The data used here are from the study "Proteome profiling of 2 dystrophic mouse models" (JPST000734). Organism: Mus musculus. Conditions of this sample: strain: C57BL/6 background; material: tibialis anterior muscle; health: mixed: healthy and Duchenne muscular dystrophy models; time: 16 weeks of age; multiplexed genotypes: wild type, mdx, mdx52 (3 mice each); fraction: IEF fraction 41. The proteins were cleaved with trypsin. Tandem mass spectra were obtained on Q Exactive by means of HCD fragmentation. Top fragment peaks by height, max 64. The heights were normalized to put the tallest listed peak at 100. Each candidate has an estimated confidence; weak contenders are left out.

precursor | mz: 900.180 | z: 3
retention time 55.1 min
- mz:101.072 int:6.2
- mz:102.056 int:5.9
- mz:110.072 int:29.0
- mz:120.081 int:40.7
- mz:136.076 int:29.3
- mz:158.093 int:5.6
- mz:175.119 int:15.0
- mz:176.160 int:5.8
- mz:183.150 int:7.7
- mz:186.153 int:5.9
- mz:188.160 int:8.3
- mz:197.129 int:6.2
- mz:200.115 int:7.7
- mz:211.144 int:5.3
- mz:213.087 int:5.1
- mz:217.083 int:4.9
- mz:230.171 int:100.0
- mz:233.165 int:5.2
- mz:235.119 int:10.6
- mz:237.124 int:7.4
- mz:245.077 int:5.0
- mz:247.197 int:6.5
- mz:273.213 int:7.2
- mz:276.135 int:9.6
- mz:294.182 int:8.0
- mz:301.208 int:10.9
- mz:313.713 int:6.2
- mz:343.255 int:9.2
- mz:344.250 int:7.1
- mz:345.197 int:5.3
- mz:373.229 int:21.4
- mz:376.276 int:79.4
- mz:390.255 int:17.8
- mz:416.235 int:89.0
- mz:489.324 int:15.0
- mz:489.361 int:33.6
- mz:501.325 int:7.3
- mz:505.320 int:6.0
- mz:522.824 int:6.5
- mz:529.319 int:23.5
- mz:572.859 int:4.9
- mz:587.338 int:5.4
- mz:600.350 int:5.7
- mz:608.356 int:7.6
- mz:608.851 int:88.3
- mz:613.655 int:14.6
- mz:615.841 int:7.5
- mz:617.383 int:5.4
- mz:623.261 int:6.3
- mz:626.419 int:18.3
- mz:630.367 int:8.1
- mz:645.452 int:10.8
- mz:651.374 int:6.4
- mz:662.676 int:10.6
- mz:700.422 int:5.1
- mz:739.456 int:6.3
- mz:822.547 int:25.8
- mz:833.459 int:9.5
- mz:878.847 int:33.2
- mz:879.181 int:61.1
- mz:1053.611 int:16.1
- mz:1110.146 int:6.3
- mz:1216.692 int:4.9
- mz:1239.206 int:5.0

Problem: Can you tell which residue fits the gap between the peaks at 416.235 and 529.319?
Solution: It works out to 113.084, which fits leucine or isoleucine (L/I) (residue mass 113.084).

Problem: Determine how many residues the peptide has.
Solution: Residues: 20.

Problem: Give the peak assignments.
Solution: 376.28 = y1, 489.36 = y2, 645.45 = y4, 522.82 = y7++, 651.37 = y9++, 301.21 = b1, 416.24 = b2, 529.32 = b3, 739.46 = b5, 608.36 = b4-H2O, 273.21 = a1, 501.33 = a3, 878.85 = p-CH4SO+++, 101.07 = Q immonium, 102.06 = E immonium, 230.17 = whole tag, 879.18 = p-CH4SO+++ 13C

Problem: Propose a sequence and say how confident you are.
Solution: (+229.16)-ADIPLM(+15.99)VIIGEQERNEGVIK(+229.16) (0.99)

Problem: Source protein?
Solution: Histidine--tRNA ligase, mitochondrial (Hars2, Q99KK9), residues 458 to 477.